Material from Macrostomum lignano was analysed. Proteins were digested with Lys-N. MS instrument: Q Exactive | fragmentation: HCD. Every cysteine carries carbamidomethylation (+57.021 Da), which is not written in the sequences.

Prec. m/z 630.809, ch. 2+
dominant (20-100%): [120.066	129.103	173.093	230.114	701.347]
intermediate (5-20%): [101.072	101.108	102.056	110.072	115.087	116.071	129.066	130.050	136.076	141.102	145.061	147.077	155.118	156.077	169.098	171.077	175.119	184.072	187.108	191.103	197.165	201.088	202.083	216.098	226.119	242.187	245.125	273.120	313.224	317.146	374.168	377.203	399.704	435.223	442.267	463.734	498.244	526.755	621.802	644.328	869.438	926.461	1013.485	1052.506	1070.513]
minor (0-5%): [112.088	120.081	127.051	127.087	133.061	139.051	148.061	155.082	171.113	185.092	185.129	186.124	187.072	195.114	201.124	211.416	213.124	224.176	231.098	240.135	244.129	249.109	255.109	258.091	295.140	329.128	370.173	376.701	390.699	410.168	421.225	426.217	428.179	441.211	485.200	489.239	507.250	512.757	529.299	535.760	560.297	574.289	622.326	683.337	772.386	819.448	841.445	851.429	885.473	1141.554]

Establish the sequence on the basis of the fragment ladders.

Given a precursor m/z of 630.809 and a charge of 2+, the neutral mass equals 1259.603 Da.

b ions read from the N-terminal end; the starting point is a proton (1.007):
b2 242.187: +241.180 = maybe K + L/I; order not shown
b3 313.224: +71.037 = A
b4 442.267: +129.043 = E
b5 529.299: +87.032 = S
b6 644.328: +115.029 = D
b7 701.347: +57.019 = G
b9 869.438: +168.091 = maybe A + P; order not shown
b10 926.461: +57.023 = G
b11 1013.485: +87.024 = S
b12 1070.513: +57.028 = G
b13 1141.554: +71.041 = A
Remaining mass between the last b ion and MH+ - H2O: 101.05 = T

Combined: (241.180 Da)AESDG(168.091 Da)GSGAT. These steps give only the mass of each gap.

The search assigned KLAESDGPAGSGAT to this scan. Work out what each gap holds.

Gap 241.180 -> KL (241.179)
Gap 168.091 -> PA (168.090)
The whole peptide comes to 1259.599 Da, against 1259.603 measured.

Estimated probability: 99%
Fragment ions:
y1 120.066
y3-H2O 230.114
y2-H2O 173.093
b7 701.347
b9 869.438
y1-H2O 102.056
b12 1070.513
y5-H2O 374.168
int(GSG-H2O) 184.072
y2 191.103
int(AGS) 216.098
int(AGSG) 273.120
b6 644.328
b9²⁺ 435.223
int(GS) 145.061
b10 926.461
int(AG-CO) 101.072
b8²⁺ 399.704
b2 242.187
int(AG) 129.066
b11-H2O²⁺ 498.244
y4-H2O 317.146
b4 442.267
int(GPA) 226.119
b11 1013.485
int(GSG) 202.083
int(PA) 169.098
b12-H2O 1052.506
b3 313.224
b12-H2O²⁺ 526.755
int(PA-CO) 141.102
b10²⁺ 463.734
int(AE) 201.088
a1 101.108
precursor-H2O²⁺ 621.802
int(GP) 155.082
int(GS-H2O) 127.051
b9-H2O²⁺ 426.217
a9 841.445
b7-H2O 683.337
b9-H2O 851.429
b13 1141.554
b5 529.299
int(GP-CO) 127.087
b12²⁺ 535.760
int(PAGSG) 370.173
b2-H2O 224.176
b11²⁺ 507.250
int(LA) 185.129
b8-H2O²⁺ 390.699
int(PAGSGA) 441.211